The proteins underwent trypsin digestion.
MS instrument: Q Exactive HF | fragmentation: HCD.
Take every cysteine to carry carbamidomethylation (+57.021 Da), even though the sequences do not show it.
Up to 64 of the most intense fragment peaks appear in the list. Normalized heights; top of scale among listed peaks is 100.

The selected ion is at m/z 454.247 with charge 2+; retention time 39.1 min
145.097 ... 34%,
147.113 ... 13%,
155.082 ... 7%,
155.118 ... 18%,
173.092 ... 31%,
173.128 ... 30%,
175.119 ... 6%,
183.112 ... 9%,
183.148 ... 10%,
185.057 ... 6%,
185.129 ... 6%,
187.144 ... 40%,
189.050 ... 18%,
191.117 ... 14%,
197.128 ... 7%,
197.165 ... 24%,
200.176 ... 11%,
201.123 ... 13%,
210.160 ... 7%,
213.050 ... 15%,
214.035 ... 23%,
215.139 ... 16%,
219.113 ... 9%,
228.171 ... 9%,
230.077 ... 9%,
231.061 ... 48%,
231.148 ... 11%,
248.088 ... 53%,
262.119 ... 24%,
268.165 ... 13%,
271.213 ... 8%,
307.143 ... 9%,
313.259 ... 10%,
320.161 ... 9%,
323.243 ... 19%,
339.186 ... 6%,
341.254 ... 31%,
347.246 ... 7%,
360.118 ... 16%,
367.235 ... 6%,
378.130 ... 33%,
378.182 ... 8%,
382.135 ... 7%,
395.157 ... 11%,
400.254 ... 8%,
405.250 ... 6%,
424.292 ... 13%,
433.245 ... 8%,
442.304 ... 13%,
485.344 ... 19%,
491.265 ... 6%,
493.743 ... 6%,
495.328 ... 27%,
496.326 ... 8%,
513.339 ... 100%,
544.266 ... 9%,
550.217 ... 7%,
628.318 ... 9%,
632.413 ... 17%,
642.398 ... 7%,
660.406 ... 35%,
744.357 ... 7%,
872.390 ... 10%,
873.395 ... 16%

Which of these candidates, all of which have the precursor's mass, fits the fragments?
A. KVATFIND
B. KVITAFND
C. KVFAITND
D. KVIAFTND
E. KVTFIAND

Chosen: B (KVITAFND). Match counts for b and y ions: 4 for A, 7 for B, 3 for C, 4 for D and 3 for E.

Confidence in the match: 98%
Marked peaks:
248.088 → y2
395.157 → y3
228.171 → b2
341.254 → b3
442.304 → b4
513.339 → b5
660.406 → b6
230.077 → y2-H2O
231.061 → y2-NH3
378.130 → y3-NH3
550.217 → y5-NH3
210.160 → b2-H2O
323.243 → b3-H2O
424.292 → b4-H2O
495.328 → b5-H2O
642.398 → b6-H2O
200.176 → a2
313.259 → a3
485.344 → a5
632.413 → a6
145.097 → int. TA-CO
155.082 → int. TA-H2O
173.092 → int. TA
187.144 → int. IT-CO
191.117 → int. AF-CO
197.128 → int. IT-H2O
215.139 → int. IT
219.113 → int. AF
262.119 → int. FN
320.161 → int. TAF
433.245 → int. ITAF